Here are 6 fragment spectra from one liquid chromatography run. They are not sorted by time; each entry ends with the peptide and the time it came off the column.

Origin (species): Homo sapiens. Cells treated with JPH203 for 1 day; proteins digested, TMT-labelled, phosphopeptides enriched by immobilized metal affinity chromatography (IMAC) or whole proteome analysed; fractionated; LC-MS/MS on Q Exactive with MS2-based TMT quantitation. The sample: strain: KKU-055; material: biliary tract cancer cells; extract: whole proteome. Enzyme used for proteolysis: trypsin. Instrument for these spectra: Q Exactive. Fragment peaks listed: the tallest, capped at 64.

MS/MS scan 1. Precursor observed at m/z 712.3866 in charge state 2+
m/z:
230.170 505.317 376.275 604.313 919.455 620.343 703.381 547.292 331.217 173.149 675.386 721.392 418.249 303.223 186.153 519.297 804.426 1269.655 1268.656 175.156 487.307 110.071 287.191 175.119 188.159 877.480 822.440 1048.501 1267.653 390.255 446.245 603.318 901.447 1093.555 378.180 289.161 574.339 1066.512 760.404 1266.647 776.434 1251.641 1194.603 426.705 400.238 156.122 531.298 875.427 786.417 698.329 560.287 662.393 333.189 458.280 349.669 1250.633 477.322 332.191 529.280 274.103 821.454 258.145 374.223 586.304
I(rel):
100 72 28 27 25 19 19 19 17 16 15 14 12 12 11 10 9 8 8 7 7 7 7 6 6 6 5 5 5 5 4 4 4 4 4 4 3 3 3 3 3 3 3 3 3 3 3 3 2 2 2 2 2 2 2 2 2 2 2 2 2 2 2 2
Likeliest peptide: [TMT6plex]-TSEGVTN[Deamidated]EK[TMT6plex] (prob. 99%)
Fragment matches: 230.170 (intact tag) | 505.317 (y2) | 376.275 (y1) | 604.313 (b4) | 919.455 (b7) | 620.343 (y3) | 703.381 (b5) | 547.292 (b3) | 331.217 (b1) | 675.386 (a5) | 721.392 (y4) | 418.249 (b2) | 303.223 (a1) | 519.297 (a3) | 804.426 (b6) | 487.307 (y2-18) | 877.480 (y6) | 1048.501 (b8) | 390.255 (a2) | 603.318 (y3-17) | 901.447 (b7-18) | 1093.555 (y8) | 776.434 (a6) | 400.238 (b2-18) | 786.417 (b6-18) | 529.280 (b3-18) | 274.103 (internal SEG) | 258.145 (internal GVT) | 586.304 (b4-18)
tR = 52.5 min

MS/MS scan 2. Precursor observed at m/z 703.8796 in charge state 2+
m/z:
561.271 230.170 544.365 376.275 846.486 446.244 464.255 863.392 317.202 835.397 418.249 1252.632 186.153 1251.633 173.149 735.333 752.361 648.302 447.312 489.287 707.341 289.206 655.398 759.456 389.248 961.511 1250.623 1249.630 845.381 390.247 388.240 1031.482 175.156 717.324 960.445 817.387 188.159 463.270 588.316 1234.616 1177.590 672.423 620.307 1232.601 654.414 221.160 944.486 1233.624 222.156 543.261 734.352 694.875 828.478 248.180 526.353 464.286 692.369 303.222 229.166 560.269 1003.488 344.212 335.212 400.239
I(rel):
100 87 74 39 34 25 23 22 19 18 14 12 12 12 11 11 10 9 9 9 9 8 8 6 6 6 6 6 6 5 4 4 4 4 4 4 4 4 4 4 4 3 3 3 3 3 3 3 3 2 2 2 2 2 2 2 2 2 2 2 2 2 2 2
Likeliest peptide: [TMT6plex]-SEN[Deamidated]SSQPAK[TMT6plex] (prob. 99%)
Fragment matches: 561.271 (b3) | 230.170 (intact tag) | 544.365 (y3) | 376.275 (y1) | 846.486 (y6) | 446.244 (b2) | 863.392 (b6) | 317.202 (b1) | 835.397 (a6) | 418.249 (a2) | 735.333 (b5) | 648.302 (b4) | 447.312 (y2) | 707.341 (a5) | 289.206 (a1) | 655.398 (y4-17) | 759.456 (y5) | 961.511 (y7) | 845.381 (b6-18) | 1031.482 (b8) | 717.324 (b5-18) | 960.445 (b7) | 672.423 (y4) | 620.307 (a4) | 654.414 (y4-18) | 944.486 (y7-17) | 543.261 (b3-18) | 694.875 (p-18^2) | 828.478 (y6-18) | 526.353 (y3-18) | 1003.488 (a8)
tR = 43.3 min

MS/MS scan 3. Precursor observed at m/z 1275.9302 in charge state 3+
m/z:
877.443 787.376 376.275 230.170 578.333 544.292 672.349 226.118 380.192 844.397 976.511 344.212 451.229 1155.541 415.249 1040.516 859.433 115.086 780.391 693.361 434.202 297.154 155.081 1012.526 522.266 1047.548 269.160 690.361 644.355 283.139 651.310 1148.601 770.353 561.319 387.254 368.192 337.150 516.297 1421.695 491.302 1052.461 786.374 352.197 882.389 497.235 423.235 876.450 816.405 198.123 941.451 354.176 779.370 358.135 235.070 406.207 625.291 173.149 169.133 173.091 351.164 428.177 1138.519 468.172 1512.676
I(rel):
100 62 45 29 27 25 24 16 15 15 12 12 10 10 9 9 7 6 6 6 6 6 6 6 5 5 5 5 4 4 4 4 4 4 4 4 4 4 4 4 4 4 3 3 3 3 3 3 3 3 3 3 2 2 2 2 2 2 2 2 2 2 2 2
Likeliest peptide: [TMT6plex]-NAEQN[Deamidated]GPVDGQGDNPGPQAAEQGTDTAVPSDSDK[TMT6plex] (prob. 99%)
Fragment matches: 877.443 (y6) | 787.376 (b5) | 376.275 (y1) | 230.170 (intact tag) | 578.333 (y3) | 544.292 (b3) | 672.349 (b4) | 226.118 (internal PQ) | 380.192 (internal PGPQ) | 844.397 (b6) | 976.511 (y7) | 344.212 (b1) | 451.229 (internal PGPQA) | 1155.541 (b9) | 415.249 (b2) | 1040.516 (b8) | 859.433 (y6-18) | 780.391 (y5) | 693.361 (y4) | 297.154 (internal PQA) | 155.081 (internal GP) | 1012.526 (a8) | 522.266 (internal PGPQAA) | 1047.548 (y8) | 644.355 (a4) | 283.139 (internal GPQ) | 1148.601 (y9) | 770.353 (b5-17) | 387.254 (a2) | 368.192 (internal PQAA) | 516.297 (a3) | 1421.695 (y12) | 491.302 (y2) | 497.235 (internal PVDGQ) | 816.405 (a6) | 198.123 (internal PQ-28) | 941.451 (b7) | 354.176 (internal GPQA) | 358.135 (internal DGQG) | 625.291 (internal PQAAEQ) | 173.091 (internal TA) | 1138.519 (b9-17) | 1512.676 (b13)
tR = 80.1 min

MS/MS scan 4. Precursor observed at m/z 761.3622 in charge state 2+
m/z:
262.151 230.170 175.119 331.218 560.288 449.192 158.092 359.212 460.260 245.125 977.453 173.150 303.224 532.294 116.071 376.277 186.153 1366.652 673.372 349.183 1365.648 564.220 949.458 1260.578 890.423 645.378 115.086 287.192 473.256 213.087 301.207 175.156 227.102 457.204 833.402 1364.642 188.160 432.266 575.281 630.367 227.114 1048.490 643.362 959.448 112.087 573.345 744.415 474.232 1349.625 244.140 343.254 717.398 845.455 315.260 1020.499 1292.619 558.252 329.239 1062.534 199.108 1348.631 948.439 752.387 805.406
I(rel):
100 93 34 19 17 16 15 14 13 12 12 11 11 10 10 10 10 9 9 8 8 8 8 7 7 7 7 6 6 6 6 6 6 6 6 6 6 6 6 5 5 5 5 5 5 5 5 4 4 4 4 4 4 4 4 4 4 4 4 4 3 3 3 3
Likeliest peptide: [TMT6plex]-ENSLC[Carbamidomethyl]GSAPN[Deamidated]SR (prob. 99%)
Fragment matches: 262.151 (y2) | 230.170 (intact tag) | 175.119 (y1) | 331.218 (a1) | 560.288 (b3) | 158.092 (y1-17) | 359.212 (b1) | 245.125 (y2-17) | 977.453 (b7) | 532.294 (a3) | 673.372 (b4) | 949.458 (a7) | 1260.578 (b10) | 890.423 (b6) | 645.378 (a4) | 473.256 (b2) | 213.087 (internal PN[Deamidated]) | 457.204 (y4-17) | 833.402 (b5) | 1048.490 (b8) | 959.448 (b7-18) | 112.087 (R-17 immonium) | 474.232 (y4) | 244.140 (y2-18) | 1020.499 (a8) | 805.406 (a5)
tR = 52.4 min

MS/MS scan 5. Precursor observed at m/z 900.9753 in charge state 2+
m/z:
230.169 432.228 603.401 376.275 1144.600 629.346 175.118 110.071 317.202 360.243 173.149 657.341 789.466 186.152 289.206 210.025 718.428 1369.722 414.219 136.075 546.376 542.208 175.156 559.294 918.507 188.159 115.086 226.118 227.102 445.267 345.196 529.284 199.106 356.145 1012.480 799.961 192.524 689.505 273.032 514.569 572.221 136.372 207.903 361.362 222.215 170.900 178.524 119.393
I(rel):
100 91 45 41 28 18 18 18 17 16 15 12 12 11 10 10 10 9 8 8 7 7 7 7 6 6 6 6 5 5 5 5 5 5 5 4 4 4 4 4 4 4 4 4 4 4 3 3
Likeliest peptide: [TMT6plex]-SDPQPEEADGGLK[TMT6plex] (prob. 99%)
Fragment matches: 230.169 (intact tag) | 432.228 (b2) | 603.401 (y4) | 376.275 (y1) | 1144.600 (y9) | 629.346 (a4) | 317.202 (b1) | 657.341 (b4) | 789.466 (y6) | 289.206 (a1) | 718.428 (y5) | 1369.722 (y11) | 414.219 (b2-18) | 546.376 (y3) | 542.208 (internal PEEAD) | 918.507 (y7) | 226.118 (internal PQ) | 227.102 (internal PE) | 529.284 (b3) | 199.106 (internal PE-28) | 356.145 (internal PEE) | 1012.480 (b7)
tR = 70.3 min

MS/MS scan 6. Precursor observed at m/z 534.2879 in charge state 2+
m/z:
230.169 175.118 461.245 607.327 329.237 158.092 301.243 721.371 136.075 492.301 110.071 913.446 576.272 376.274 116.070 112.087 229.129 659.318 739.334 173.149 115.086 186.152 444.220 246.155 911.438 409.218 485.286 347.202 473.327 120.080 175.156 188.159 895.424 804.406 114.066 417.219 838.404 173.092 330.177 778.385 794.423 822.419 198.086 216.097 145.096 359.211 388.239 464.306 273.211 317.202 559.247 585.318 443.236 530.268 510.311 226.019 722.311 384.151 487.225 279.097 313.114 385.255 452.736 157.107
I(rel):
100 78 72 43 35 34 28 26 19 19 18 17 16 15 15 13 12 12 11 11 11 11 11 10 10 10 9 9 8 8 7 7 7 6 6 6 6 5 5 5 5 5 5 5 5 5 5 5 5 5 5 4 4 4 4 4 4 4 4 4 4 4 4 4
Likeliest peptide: [TMT6plex]-VYN[Deamidated]NTAR (prob. 99%)
Fragment matches: 230.169 (intact tag) | 175.118 (y1) | 461.245 (y4) | 607.327 (b3) | 329.237 (b1) | 158.092 (y1-17) | 301.243 (a1) | 721.371 (b4) | 136.075 (Y immonium) | 492.301 (b2) | 576.272 (y5) | 112.087 (R-17 immonium) | 229.129 (y2-17) | 739.334 (y6) | 444.220 (y4-17) | 246.155 (y2) | 347.202 (y3) | 804.406 (b5-18) | 173.092 (internal TA) | 330.177 (y3-17) | 794.423 (a5) | 822.419 (b5) | 198.086 (internal NT-18) | 216.097 (internal NT) | 145.096 (internal TA-28) | 464.306 (a2) | 559.247 (y5-17) | 443.236 (y4-18) | 722.311 (y6-17) | 279.097 (internal YN[Deamidated]) | 157.107 (y1-18)
tR = 44.8 min